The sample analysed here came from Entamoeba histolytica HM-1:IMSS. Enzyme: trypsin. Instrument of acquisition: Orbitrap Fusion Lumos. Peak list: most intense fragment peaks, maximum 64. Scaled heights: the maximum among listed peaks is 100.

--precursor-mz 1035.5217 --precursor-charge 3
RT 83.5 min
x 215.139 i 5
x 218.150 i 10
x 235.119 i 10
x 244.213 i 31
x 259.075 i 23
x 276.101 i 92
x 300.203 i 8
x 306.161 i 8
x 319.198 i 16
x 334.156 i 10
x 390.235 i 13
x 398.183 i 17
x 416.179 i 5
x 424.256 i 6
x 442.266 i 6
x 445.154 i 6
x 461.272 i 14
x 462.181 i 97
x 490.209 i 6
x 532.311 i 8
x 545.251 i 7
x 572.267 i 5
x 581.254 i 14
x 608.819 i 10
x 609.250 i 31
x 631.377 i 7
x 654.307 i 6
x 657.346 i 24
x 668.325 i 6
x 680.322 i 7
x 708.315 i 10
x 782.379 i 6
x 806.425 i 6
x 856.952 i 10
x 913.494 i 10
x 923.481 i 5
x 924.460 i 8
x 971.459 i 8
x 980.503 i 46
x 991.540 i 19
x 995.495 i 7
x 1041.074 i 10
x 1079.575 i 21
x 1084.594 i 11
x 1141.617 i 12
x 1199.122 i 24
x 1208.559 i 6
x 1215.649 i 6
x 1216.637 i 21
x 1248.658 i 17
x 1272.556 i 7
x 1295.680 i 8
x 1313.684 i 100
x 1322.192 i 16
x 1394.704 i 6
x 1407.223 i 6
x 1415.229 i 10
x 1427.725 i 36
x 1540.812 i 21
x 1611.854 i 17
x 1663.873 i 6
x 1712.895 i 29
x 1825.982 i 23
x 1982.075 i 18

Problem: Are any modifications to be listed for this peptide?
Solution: Reportable modification: yes; oxidation on M1.

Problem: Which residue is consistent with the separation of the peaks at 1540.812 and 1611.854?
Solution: The peaks are 71.042 apart, matching alanine (A) with residue mass 71.037.

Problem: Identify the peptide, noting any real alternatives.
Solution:
* M[Oxidation]QWFVDNSVGVITALNPHVGYEVAAATAK [firm, 99%]

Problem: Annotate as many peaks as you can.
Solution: [(1313.684, "y13"), (462.181, "b3"), (276.101, "b2"), (980.503, "y10"), (1427.725, "y14"), (609.250, "b4"), (1712.895, "y17"), (1199.122, "y24++"), (657.346, "y13++"), (259.075, "b2-NH3"), (1825.982, "y18"), (1079.575, "y11"), (1540.812, "y15"), (1216.637, "y12"), (991.540, "y20++"), (1982.075, "y20"), (398.183, "b3-CH4SO"), (1248.658, "y25++"), (1611.854, "y16"), (319.198, "y3"), (1322.192, "y26++"), (581.254, "a4"), (461.272, "y5"), (390.235, "y4"), (1141.617, "y23++"), (1084.594, "y22++"), (608.819, "y12++"), (856.952, "y17++"), (334.156, "int. WF"), (1415.229, "y27++"), (708.315, "b5"), (1041.074, "y21++"), (913.494, "y18++"), (218.150, "y2"), (235.119, "int. PH"), (306.161, "int. WF-CO"), (532.311, "y6"), (1295.680, "y13-H2O"), (631.377, "y7"), (545.251, "b4-CH4SO"), (680.322, "a5"), (445.154, "b3-NH3"), (806.425, "y16++"), (215.139, "int. IT"), (416.179, "int. VDNS"), (923.481, "y9")]